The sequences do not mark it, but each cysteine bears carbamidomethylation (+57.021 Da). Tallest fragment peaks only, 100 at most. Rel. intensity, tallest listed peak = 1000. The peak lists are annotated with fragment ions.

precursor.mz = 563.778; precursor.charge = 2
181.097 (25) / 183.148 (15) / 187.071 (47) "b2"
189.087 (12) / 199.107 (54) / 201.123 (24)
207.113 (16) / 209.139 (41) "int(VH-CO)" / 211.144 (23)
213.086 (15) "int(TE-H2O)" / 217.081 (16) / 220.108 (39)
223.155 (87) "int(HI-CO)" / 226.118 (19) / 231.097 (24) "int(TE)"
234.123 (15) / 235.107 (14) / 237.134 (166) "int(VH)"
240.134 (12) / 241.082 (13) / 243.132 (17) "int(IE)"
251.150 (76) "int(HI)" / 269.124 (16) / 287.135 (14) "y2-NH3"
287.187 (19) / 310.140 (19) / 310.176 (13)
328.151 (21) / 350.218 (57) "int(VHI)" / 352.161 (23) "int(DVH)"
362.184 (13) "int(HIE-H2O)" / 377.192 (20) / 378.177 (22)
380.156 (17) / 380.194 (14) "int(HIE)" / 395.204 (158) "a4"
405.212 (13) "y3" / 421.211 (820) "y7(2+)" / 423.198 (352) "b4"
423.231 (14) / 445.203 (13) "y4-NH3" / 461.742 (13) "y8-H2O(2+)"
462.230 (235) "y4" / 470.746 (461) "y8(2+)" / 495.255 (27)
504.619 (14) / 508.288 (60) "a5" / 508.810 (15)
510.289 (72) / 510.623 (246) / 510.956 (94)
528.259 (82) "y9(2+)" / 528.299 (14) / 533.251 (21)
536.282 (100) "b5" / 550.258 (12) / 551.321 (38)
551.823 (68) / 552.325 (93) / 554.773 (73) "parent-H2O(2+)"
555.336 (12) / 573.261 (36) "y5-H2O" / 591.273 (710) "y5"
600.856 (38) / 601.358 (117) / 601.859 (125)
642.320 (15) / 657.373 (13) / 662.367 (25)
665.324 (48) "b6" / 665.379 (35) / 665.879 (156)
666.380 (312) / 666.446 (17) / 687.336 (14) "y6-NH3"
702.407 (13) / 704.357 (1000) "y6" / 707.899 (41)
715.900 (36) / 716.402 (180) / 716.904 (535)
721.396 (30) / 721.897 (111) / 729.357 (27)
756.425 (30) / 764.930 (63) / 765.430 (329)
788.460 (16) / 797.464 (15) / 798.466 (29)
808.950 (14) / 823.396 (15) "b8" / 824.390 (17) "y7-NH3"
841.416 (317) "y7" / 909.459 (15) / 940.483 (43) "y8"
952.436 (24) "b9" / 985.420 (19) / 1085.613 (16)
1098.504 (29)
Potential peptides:
#1 ADVHIEGTER - 99%
Explained intensity: 59%
Organism: Chaetomium thermophilum
Precursor neutral mass: 1125.541 Da
Cleavage: one end was not made by the enzyme
Order not shown by the fragments: none

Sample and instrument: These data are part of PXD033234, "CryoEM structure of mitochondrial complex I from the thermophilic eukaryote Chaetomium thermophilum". Material from Thermochaetoides thermophila was analysed. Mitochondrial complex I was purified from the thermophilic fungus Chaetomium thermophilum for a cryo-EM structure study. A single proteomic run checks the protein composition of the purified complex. Conditions of this sample: material: purified mitochondrial complex I. Proteolysis: trypsin. These are HCD spectra acquired on Orbitrap Fusion Lumos.